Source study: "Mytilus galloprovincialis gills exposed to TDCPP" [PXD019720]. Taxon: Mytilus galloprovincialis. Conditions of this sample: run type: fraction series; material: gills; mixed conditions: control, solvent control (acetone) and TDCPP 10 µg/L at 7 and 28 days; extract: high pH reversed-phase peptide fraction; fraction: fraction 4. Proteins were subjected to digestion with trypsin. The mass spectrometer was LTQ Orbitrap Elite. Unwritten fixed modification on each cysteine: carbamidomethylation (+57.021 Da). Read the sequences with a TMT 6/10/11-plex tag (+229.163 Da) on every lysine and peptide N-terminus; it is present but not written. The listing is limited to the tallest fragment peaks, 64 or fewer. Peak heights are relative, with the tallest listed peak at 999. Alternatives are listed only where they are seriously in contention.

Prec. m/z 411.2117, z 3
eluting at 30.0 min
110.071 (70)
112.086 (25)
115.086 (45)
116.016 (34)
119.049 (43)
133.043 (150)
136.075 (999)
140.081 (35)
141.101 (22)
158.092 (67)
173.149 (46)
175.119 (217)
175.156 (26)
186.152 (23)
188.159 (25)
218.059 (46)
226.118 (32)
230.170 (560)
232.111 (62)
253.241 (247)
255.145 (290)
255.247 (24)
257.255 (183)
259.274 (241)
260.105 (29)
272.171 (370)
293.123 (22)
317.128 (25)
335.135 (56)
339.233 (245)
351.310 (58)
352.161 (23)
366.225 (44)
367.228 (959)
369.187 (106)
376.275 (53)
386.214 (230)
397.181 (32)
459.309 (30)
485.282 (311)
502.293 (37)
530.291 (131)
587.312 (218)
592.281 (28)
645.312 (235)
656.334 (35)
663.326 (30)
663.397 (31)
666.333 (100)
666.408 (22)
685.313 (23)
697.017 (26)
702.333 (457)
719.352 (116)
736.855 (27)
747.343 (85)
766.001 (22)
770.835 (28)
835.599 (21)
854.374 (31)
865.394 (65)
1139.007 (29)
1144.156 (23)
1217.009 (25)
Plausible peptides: {"HYGCVNPR": "99%"}
Elemental formula: C50[13C]4H83N16[15N]O14S | Precursor error: +0.2 ppm | Intensity explained: 77% | Bonds covered: 7 of 7 | Neutral mass: 1230.613 Da | Order taken from the database: none
Identified fragments: 110.071 imm. H, 112.086 imm. R-NH3, 133.043 imm. C(cam), 136.075 imm. Y, 158.092 y1-NH3, 175.119 y1, 218.059 internal-GC, 230.170 tag ion, 232.111 internal-CV-CO, 255.145 y2-NH3, 260.105 internal-CV, 272.171 y2, 317.128 internal-GCV, 339.233 a1, 367.228 b1, 369.187 y3-NH3, 386.214 y3, 485.282 y4, 502.293 a2, 530.291 b2, 587.312 b3, 645.312 y5, 685.313 y6-NH3, 702.333 y6, 719.352 a4, 747.343 b4, 865.394 y7